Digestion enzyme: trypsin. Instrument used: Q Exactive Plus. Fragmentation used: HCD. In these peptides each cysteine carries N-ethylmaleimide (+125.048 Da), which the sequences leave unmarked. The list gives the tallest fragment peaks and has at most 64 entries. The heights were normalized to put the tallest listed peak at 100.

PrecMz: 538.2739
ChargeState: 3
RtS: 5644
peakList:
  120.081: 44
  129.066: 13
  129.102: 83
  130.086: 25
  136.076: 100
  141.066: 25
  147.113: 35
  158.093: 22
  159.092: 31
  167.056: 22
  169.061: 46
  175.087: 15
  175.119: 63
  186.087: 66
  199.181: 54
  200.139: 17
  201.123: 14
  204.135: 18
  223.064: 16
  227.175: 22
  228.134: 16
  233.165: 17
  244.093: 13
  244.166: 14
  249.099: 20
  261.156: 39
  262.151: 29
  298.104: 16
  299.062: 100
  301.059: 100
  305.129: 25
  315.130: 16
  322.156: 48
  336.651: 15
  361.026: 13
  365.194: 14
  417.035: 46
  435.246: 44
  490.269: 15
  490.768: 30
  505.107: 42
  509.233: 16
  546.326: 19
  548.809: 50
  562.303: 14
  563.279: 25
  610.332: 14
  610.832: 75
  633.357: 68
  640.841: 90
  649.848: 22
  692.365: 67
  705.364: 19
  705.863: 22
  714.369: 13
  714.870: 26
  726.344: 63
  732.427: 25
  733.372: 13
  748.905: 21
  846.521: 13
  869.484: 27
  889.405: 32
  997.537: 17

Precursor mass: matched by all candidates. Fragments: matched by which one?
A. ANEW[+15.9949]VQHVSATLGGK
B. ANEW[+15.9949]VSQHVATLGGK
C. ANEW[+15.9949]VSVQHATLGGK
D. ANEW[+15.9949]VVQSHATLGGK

A, ANEW[+15.9949]VQHVSATLGGK. b and y ions matched to peaks: 14 for A, 10 for B, 10 for C and 10 for D.

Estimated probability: 0.90
Annotation: 129.102 is y(1)-H2O; 130.086 is y(1)-NH3; 147.113 is y(1); 158.093 is a(2); 159.092 is imm W; 169.061 is b(2)-NH3; 186.087 is b(2); 204.135 is y(2); 228.134 is internal-LGG; 261.156 is y(3); 298.104 is b(3)-NH3; 315.130 is b(3); 365.194 is internal-VQH; 435.246 is y(9)^2+; 490.269 is y(10)-H2O^2+; 546.326 is y(6); 548.809 is y(11)^2+; 633.357 is y(7); 640.841 is y(12)-H2O^2+; 649.848 is y(12)^2+; 705.364 is y(13)-H2O^2+; 705.863 is y(13)-H2O^2+ M+1; 714.369 is y(13)^2+; 732.427 is y(8); 869.484 is y(9); 997.537 is y(10)